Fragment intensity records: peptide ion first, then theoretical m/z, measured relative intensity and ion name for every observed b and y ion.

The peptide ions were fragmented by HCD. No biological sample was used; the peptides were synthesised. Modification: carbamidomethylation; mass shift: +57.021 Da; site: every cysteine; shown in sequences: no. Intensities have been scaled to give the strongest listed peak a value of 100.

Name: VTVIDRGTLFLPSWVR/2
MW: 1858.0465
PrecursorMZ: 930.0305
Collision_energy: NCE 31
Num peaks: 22
175.119 35 y1
201.123 9 b2
274.187 4 y2
528.303 4 b5
608.358 3 b11²⁺
644.352 32 y5
666.383 100 y11²⁺
684.404 11 b6
723.896 4 y12²⁺
757.436 9 y6
780.438 4 y13²⁺
829.972 3 y14²⁺
842.473 4 b8
904.504 14 y7
955.557 4 b9
1017.588 6 y8
1102.625 16 b10
1118.636 5 y9
1175.657 28 y10
1215.710 33 b11
1399.794 9 b13
1684.942 13 b15

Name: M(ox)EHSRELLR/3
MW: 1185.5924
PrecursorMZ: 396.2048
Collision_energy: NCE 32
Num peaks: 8
175.119 40 y1
288.203 11 y2
343.719 7 y5²⁺
387.235 85 y6²⁺
401.287 12 y3
455.764 100 y7²⁺
520.286 39 y8²⁺
530.330 12 y4

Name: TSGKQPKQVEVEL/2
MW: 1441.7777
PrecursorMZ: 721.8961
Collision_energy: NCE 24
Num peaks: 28
132.102 2 y1
189.087 6 b2
246.108 1 b3
261.145 11 y2
360.213 9 y3
374.203 11 b4
428.238 1 b8²⁺
477.772 3 b9²⁺
489.255 4 y4
502.262 26 b5
542.293 18 b10²⁺
588.324 2 y5
591.828 66 b11²⁺
599.346 3 y10²⁺
627.856 9 y11²⁺
656.349 100 b12²⁺
671.372 3 y12²⁺
716.383 2 y6
727.410 3 b7
844.477 1 y7
855.468 3 b8
941.530 19 y8
954.537 9 b9
1069.589 5 y9
1083.579 12 b10
1182.648 13 b11
1254.705 1 y11
1311.690 1 b12

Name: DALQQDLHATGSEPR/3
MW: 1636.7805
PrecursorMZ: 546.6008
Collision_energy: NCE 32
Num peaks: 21
175.119 5 y1
187.071 66 b2
272.172 100 y2
300.155 19 b3
401.214 3 y3
427.709 34 y8²⁺
428.214 12 b4
484.251 22 y9²⁺
488.246 5 y4
541.765 17 y10²⁺
545.268 27 y5
547.267 3 b10²⁺
605.794 48 y11²⁺
646.315 48 y6
669.823 39 y12²⁺
717.353 74 y7
726.365 39 y13²⁺
854.411 36 y8
967.496 10 y9
1082.522 11 y10
1210.581 5 y11

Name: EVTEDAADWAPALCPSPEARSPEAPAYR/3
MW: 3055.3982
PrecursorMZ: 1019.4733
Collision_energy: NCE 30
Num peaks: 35
175.119 10 y1
229.118 7 b2
330.166 3 b3
338.182 1 y2
459.209 1 b4
506.272 4 y4
523.773 1 y9²⁺
559.291 5 y10²⁺
574.235 3 b5
577.309 16 y5
623.812 1 y11²⁺
645.273 4 b6
672.339 4 y12²⁺
715.855 1 y13²⁺
716.310 2 b7
764.381 20 y14²⁺
803.405 4 y7
831.337 3 b8
844.396 17 y15²⁺
890.437 3 y8
900.939 4 y16²⁺
936.457 3 y17²⁺
984.983 100 y18²⁺
1017.416 2 b9
1020.502 44 y19²⁺
1088.453 1 b10
1113.542 34 y20²⁺
1117.575 3 y10
1171.055 19 y21²⁺
1206.574 15 y22²⁺
1242.092 9 y23²⁺
1299.606 6 y24²⁺
1343.670 1 y12
1364.127 3 y25²⁺
1527.755 1 y14

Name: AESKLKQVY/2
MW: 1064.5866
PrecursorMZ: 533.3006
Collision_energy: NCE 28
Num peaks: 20
182.081 46 y1
201.087 75 b2
281.150 45 y2
288.119 10 b3
389.745 4 y6²⁺
393.229 15 b7²⁺
409.208 10 y3
416.214 8 b4
433.261 100 y7²⁺
442.764 84 b8²⁺
497.782 16 y8²⁺
529.298 23 b5
537.303 21 y4
650.387 31 y5
657.393 23 b6
778.482 13 y6
785.452 48 b7
865.514 62 y7
884.520 28 b8
994.557 3 y8

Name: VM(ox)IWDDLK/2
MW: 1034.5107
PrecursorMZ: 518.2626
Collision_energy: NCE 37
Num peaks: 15
147.113 56 y1
247.111 67 b2
260.197 100 y2
338.669 1 y5²⁺
360.195 10 b3
375.224 35 y3
395.211 1 y6²⁺
468.728 1 y7²⁺
490.251 40 y4
546.274 1 b4
661.301 1 b5
676.330 62 y5
776.328 1 b6
789.414 49 y6
936.450 8 y7

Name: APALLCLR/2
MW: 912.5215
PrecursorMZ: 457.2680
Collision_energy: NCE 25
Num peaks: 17
169.097 21 b2
175.119 2 y1
240.134 14 b3
281.163 1 y4²⁺
288.203 2 y2
337.705 1 y5²⁺
353.218 8 b4
373.223 1 y6²⁺
421.749 100 y7²⁺
448.234 15 y3
466.302 3 b5
561.318 36 y4
626.333 1 b6
674.402 28 y5
739.417 1 b7
745.439 52 y6
842.492 5 y7

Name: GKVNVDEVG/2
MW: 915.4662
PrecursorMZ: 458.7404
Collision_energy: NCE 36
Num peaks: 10
175.108 83 y2
186.124 95 b2
249.655 2 b5²⁺
285.192 45 b3
307.169 9 b6²⁺
371.690 1 b7²⁺
399.235 52 b4
498.303 91 b5
613.330 95 b6
742.373 100 b7

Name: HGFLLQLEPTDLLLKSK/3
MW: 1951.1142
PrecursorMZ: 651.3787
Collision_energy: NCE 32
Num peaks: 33
147.113 4 y1
195.088 6 b2
234.145 12 y2
284.666 14 b5²⁺
294.708 1 y5²⁺
342.156 10 b3
348.695 29 b6²⁺
351.250 1 y6²⁺
362.240 13 y3
405.237 8 b7²⁺
408.763 1 y7²⁺
455.240 43 b4
459.287 2 y8²⁺
469.758 1 b8²⁺
475.324 16 y4
507.813 59 y9²⁺
568.324 60 b5
572.335 1 y10²⁺
588.408 11 y5
628.877 1 y11²⁺
692.906 1 y12²⁺
696.383 100 b6
701.492 10 y6
809.467 33 b7
816.519 12 y7
917.567 13 y8
938.509 26 b8
1014.619 77 y9
1143.662 9 y10
1251.637 2 b11
1256.746 6 y11
1364.721 1 b12
1384.805 1 y12

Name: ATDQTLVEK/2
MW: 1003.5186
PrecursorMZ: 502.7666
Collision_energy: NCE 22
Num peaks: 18
147.113 17 y1
173.092 100 b2
276.155 28 y2
288.119 9 b3
359.211 2 y6²⁺
375.224 20 y3
416.178 9 b4
416.724 25 y7²⁺
467.248 56 y8²⁺
488.308 14 y4
517.225 5 b5
589.356 28 y5
630.309 5 b6
717.414 21 y6
729.378 5 b7
832.441 99 y7
858.420 4 b8
933.489 7 y8